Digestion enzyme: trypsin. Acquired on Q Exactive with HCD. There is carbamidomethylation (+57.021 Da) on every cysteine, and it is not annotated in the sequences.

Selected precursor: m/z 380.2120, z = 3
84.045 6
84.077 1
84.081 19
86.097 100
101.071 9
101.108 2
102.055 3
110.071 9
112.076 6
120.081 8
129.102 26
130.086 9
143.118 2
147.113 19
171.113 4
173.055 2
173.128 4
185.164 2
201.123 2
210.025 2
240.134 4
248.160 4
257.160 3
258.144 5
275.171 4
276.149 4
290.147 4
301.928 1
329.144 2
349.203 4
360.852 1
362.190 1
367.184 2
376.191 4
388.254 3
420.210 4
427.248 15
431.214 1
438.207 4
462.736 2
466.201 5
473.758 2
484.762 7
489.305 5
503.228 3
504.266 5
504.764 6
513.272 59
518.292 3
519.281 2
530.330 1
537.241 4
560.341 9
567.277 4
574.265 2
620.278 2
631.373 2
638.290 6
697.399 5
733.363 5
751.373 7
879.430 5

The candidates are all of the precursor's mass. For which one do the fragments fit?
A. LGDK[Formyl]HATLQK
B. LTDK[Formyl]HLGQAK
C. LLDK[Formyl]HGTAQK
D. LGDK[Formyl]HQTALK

A

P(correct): 0.90
Assignments: 84.05 is imm Q-NH3, 84.08 is imm K-NH3, 86.10 is imm L/I, 101.07 is imm Q, 101.11 is imm K, 110.07 is imm H, 129.10 is y(1)-H2O, 130.09 is y(1)-NH3, 143.12 is a(2), 147.11 is y(1), 171.11 is b(2), 173.06 is internal GD, 257.16 is y(2)-H2O, 258.14 is a(3), 275.17 is y(2), 290.15 is b(5)(2+), 329.14 is internal GDK[Formyl], 349.20 is y(6)(2+), 367.18 is b(7)-H2O(2+), 376.19 is b(7)(2+), 388.25 is y(3), 427.25 is y(7)(2+), 466.20 is internal GDK[Formyl]H, 484.76 is y(8)(2+), 489.31 is y(4), 504.27 is y(9)-H2O(2+), 504.76 is y(9)-NH3(2+), 513.27 is y(9)(2+), 560.34 is y(5), 697.40 is y(6), 733.36 is b(7)-H2O, 751.37 is b(7)